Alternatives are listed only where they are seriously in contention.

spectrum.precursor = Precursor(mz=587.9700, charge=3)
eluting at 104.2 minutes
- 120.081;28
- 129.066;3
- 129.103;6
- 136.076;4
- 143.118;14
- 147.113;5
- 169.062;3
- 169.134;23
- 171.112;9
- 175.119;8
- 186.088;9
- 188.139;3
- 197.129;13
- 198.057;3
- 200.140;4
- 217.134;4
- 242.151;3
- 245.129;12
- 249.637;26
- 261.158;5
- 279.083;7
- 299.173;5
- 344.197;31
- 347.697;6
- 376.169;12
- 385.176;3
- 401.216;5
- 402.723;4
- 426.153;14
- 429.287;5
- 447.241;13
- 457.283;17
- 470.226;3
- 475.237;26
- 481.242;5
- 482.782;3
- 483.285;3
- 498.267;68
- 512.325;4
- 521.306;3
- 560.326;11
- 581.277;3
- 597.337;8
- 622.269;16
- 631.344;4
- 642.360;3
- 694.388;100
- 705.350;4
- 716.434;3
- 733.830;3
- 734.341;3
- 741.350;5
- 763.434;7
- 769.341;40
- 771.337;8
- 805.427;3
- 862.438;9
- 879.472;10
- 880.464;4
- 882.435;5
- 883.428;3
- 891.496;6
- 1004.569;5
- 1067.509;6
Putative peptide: M(ox)MFPVFLGQPVPPER selected as M+1 - 0.90
Chemical formula: C82H125N19O20S2
Cleavages seen: 10 of 14
Measured neutral mass: 1760.888 Da (M+1 peak)
Order not shown by the fragments: M1-M2, P4-V5, G8-Q9, P13-E14
Matched peaks:
- 120.081;28 (immonium F)
- 129.066;3 (?)
- 129.103;6 (?)
- 136.076;4 (?)
- 143.118;14 (internal-LG-CO)
- 147.113;5 (?)
- 169.062;3 (?)
- 169.134;23 (internal-PV-CO)
- 171.112;9 (internal-LG)
- 175.119;8 (y_1)
- 186.088;9 (internal-GQ)
- 188.139;3 (?)
- 197.129;13 (internal-PV)
- 198.057;3 (?)
- 200.140;4 (?)
- 217.134;4 (internal-FP-CO)
- 242.151;3 (?)
- 245.129;12 (internal-FP)
- 249.637;26 (y_4²⁺)
- 261.158;5 (internal-FL)
- 279.083;7 (b_2)
- 299.173;5 (y_5²⁺)
- 344.197;31 (internal-FPV)
- 347.697;6 (y_6²⁺)
- 376.169;12 (internal-MFP)
- 385.176;3 (?)
- 401.216;5 (y_3)
- 402.723;4 (y_7-H2O²⁺)
- 426.153;14 (b_3)
- 429.287;5 (?)
- 447.241;13 (?)
- 457.283;17 (internal-PVFL)
- 470.226;3 (?)
- 475.237;26 (internal-MFPV)
- 481.242;5 (y_4-NH3)
- 482.782;3 (?)
- 483.285;3 (?)
- 498.267;68 (y_4)
- 512.325;4 (?)
- 521.306;3 (?)
- 560.326;11 (?)
- 581.277;3 (?)
- 597.337;8 (y_5)
- 622.269;16 (b_5)
- 631.344;4 (?)
- 642.360;3 (internal-PVFLGQ)
- 694.388;100 (y_6)
- 705.350;4 (?)
- 716.434;3 (?)
- 733.830;3 (?)
- 734.341;3 (?)
- 741.350;5 (a_6)
- 763.434;7 (?)
- 769.341;40 (b_6)
- 771.337;8 (?)
- 805.427;3 (y_7-NH3)
- 862.438;9 (y_8-NH3)
- 879.472;10 (y_8)
- 880.464;4 (?)
- 882.435;5 (b_7)
- 883.428;3 (?)
- 891.496;6 (?)
- 1004.569;5 (?)
- 1067.509;6 (b_9)

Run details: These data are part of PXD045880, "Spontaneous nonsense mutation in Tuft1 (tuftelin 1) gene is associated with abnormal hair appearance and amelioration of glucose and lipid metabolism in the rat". Species sampled: Rattus norvegicus. Recorded for this sample: strain: BXH6 recombinant inbred; material: liver; genotype: wild type. For digestion, trypsin was used. Mass spectrometer Orbitrap Exploris 480, fragmentation HCD.